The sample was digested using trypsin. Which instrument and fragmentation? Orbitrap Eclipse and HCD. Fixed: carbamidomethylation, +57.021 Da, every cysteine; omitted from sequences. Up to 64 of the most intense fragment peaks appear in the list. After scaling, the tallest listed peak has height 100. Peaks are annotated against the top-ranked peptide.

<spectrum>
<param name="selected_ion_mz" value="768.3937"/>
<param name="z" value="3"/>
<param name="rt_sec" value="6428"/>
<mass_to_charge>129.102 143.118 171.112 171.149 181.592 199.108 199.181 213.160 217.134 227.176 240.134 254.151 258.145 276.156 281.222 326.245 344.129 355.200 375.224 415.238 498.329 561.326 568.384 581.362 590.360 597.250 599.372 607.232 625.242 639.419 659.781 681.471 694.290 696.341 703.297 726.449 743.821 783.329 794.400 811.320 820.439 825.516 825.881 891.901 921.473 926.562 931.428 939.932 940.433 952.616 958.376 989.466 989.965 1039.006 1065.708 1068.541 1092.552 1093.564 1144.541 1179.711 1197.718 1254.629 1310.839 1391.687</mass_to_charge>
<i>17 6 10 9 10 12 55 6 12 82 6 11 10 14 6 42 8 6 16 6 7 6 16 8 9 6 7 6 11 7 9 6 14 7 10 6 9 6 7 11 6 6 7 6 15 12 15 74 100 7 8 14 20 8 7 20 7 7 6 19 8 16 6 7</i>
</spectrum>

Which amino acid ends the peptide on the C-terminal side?
K = lysine.

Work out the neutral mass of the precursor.
Subtract 1.00728 from the m/z and multiply the result by 3: 2302.159 Da.

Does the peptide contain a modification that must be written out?
Negative.

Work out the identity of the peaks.
- 276.156: y2
- 375.224: y3
- 561.326: y5
- 921.473: y8
- 1068.541: y9
- 1254.629: y10
- 1391.687: y11
- 696.341: y11++
- 825.881: y14++
- 939.932: y16++
- 989.466: y17++
- 1039.006: y18++
- 227.176: b2
- 326.245: b3
- 129.102: y1-H2O
- 258.145: y2-H2O
- 199.181: a2
- 213.160: int. LV
- 344.129: int. PMD
- 625.242: int. PMDGSH
- 940.433: y16++ isotope
- 989.965: y17++ isotope

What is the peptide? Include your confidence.
* LLVVPMDGSHWFTMQSVVEK	confident

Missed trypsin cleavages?
None present.